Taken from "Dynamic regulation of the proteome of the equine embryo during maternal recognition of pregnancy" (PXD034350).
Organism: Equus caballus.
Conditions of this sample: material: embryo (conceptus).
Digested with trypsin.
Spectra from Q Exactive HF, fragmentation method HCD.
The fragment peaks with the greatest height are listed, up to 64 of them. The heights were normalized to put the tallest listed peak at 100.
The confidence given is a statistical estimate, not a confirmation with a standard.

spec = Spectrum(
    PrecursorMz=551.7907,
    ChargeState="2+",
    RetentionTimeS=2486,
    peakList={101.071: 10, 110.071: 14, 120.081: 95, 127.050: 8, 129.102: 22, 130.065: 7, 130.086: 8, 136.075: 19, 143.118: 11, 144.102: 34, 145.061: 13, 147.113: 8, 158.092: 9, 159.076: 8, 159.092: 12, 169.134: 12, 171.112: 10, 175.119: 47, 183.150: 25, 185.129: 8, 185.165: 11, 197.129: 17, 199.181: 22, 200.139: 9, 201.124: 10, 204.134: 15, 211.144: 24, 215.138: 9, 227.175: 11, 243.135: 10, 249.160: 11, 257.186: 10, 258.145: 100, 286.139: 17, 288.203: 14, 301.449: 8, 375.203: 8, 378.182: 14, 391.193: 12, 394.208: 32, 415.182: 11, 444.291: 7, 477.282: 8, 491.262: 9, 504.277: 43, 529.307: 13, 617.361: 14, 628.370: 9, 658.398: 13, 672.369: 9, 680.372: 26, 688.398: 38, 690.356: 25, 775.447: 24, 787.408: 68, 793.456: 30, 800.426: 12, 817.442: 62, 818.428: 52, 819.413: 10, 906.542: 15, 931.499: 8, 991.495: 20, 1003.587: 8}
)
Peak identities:
- 145.061: a1
- 158.092: y1-NH3
- 175.119: y1
- 258.145: a2
- 286.139: b2
- 391.193: y3
- 415.182: b3
- 504.277: y4
- 617.361: y5
- 688.398: y6
- 817.442: y7
Hits:
  D[Carbamidomethyl]LEALITDR	0.40
  [Carbamidomethyl]-DLEALITDR	0.30
  other	0.30
The site of the modification is ambiguous.
Precursor neutral mass: 1101.567 Da